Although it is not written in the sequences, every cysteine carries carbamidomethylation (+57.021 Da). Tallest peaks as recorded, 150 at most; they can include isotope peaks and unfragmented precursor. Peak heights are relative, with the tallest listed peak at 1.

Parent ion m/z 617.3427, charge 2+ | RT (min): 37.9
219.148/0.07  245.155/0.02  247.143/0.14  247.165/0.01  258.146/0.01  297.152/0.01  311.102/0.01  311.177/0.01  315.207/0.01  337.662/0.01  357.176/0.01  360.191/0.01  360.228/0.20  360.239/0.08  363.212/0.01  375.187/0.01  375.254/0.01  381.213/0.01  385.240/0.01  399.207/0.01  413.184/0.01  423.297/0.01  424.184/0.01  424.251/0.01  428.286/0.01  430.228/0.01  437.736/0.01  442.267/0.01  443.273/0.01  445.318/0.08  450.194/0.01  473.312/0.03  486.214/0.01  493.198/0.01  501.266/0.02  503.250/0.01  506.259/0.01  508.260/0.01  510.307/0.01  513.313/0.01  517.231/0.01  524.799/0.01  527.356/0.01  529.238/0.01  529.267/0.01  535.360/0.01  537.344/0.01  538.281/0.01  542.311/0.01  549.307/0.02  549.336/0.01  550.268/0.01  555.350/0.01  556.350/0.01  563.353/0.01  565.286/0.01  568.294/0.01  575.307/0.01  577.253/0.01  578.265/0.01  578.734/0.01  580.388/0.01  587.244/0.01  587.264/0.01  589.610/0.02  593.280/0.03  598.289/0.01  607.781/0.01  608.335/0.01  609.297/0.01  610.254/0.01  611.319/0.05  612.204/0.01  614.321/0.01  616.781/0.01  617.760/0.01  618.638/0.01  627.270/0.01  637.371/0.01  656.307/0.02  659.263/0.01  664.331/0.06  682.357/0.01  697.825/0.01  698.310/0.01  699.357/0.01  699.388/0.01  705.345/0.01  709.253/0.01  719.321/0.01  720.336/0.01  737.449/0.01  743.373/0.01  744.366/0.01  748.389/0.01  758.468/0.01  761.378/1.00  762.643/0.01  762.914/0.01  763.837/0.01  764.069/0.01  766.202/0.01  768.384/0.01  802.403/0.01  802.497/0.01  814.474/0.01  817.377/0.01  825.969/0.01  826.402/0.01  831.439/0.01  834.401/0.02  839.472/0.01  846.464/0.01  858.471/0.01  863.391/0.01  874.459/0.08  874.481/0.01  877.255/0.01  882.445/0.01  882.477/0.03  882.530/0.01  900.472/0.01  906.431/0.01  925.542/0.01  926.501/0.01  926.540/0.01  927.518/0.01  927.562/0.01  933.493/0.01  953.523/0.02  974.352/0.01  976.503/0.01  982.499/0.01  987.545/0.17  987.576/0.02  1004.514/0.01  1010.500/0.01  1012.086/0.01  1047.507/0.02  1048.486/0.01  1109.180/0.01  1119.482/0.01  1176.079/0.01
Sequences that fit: {"FVLIPASTETR": 0.99}
Calculated monoisotopic mass: 1232.6765 Da; Cleavages seen: 6 of 10; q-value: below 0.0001; Source protein: Homoserine O-acetyltransferase (CCNA_03309, A0A0H3CCS8); Position in protein: 327-337
Marked peaks:
ion	m/z
a2	219.148
b2	247.143
y5^2+	297.152
internal-PAST	357.176
b3	360.228
internal-VLIP	423.297
y8^2+	437.736
a4	445.318
b4	473.312
y4	506.259
internal-PASTET	587.264
y5	593.280
parent-H2O^2+	608.335
y6	664.331
y7-H2O	743.373
y7	761.378
y8	874.459
y9	987.545

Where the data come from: Sample species: Caulobacter vibrioides NA1000. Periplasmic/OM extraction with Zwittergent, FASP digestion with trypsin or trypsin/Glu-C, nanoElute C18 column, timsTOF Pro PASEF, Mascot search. Sample conditions: strain: NA1000; medium: PYE. Peptides were produced with trypsin as the protease. What were the spectra measured on? timsTOF Pro.